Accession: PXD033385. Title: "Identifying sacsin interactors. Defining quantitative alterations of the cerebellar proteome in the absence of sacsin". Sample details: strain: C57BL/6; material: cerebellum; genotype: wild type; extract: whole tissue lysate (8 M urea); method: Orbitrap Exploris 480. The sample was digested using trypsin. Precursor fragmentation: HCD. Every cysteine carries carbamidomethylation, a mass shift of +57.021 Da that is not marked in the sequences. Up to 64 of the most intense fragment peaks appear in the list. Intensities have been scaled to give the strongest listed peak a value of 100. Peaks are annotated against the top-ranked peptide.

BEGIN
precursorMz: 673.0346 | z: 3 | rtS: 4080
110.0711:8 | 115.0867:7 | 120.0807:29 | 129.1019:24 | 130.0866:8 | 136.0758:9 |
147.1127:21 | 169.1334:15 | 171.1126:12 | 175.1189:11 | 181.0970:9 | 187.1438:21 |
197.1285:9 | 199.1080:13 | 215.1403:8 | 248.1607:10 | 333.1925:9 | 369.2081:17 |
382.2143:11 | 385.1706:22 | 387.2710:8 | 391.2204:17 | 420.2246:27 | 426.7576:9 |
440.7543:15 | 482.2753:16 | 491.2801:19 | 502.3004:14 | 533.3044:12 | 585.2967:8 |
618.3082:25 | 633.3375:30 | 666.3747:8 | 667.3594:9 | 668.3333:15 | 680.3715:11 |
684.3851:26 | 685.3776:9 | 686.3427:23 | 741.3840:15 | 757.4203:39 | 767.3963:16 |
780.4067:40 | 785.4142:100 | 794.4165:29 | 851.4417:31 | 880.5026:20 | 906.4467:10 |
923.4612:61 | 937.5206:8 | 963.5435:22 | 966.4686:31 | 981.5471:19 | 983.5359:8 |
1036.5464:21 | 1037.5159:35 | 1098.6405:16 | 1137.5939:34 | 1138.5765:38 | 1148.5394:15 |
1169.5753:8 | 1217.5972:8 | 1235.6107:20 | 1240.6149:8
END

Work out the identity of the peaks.
110.0711 → H immonium
120.0807 → F immonium
129.1019 → y1-H2O+
130.0866 → y1-NH3+
147.1127 → y1+
333.1925 → y2+
382.2143 → b7-H2O++
391.2204 → b7++
420.2246 → y3+
440.7543 → b8++
482.2753 → b9-H2O++
491.2801 → b9++
533.3044 → y4+
666.3747 → b6-H2O+
667.3594 → y11++
680.3715 → y5+
684.3851 → b6+
794.4165 → y6+
880.5026 → b8+
923.4612 → y7+
963.5435 → b9-H2O+
981.5471 → b9+
1036.5464 → y8+
1137.5939 → y9+

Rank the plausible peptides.
KLFHGTPVTIENFLSWK (0.99)
Likely also present: EGRIETVPTADAFMDLVR, charge 3, m/z 674.01; its peaks: y1+ 175.1189, y3+ 387.2710, y4+ 502.3004, b5+ 585.2967, y5+ 633.3375, b6+ 686.3427, y6+ 780.4067, b7+ 785.4142, y7+ 851.4417, y8+ 966.4686, b11+ 1169.5753, y11+ 1235.6107, b12+ 1240.6149